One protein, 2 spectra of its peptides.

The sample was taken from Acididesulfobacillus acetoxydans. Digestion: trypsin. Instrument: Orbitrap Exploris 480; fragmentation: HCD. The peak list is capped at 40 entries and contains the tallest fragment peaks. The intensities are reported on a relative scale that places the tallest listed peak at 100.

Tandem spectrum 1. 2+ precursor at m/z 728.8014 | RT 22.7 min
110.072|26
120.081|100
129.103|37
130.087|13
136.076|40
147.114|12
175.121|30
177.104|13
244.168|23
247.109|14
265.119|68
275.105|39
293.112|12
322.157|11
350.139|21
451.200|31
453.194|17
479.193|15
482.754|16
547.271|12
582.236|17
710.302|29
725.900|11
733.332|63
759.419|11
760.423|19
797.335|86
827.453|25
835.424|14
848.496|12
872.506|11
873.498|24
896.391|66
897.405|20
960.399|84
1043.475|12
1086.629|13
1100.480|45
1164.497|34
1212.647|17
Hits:
- EYGFYSQEMM(ox)R (0.90)
- EYGFYSQEM(ox)MR (0.05)
Ions assigned, assuming the first:
- y1, 175.121
- y2, 322.157
- y3, 453.194
- y4, 582.236
- y5, 710.302
- y6, 797.335
- y7, 960.399
- y9, 1164.497
- b2, 293.112
- b3, 350.139
- y6-CH4SO, 733.332
- y8-CH4SO, 1043.475
- b2-H2O, 275.105
- b4-H2O, 479.193
- a2, 265.119
- imm. F, 120.081
- imm. Y, 136.076

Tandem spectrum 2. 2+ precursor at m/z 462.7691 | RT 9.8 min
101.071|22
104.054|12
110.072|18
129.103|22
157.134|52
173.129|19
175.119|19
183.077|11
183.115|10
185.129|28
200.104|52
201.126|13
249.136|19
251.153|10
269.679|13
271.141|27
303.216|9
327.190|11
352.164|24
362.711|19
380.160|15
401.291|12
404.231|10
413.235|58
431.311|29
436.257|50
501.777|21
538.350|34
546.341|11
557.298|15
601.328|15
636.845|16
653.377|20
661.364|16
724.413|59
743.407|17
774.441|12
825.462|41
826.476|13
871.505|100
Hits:
- VTADHLIR (0.99)
Ions assigned:
- y1, 175.119
- y3, 401.291
- y4, 538.350
- y4²⁺, 269.679
- y5, 653.377
- y5²⁺, 327.190
- y6, 724.413
- y6²⁺, 362.711
- y7, 825.462
- y7²⁺, 413.235
- b2, 201.126
- y7-H2O²⁺, 404.231
- b2-H2O, 183.115
- a2, 173.129
- imm. H, 110.072

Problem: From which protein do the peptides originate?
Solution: Ribonucleoside-diphosphate reductase (DEACI_0682, A0A8S0VVS0).

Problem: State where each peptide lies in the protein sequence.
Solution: VTADHLIR (345-352), EYGFYSQEMMR (842-852).

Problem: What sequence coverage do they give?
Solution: Coverage 2% (19/1198 residues).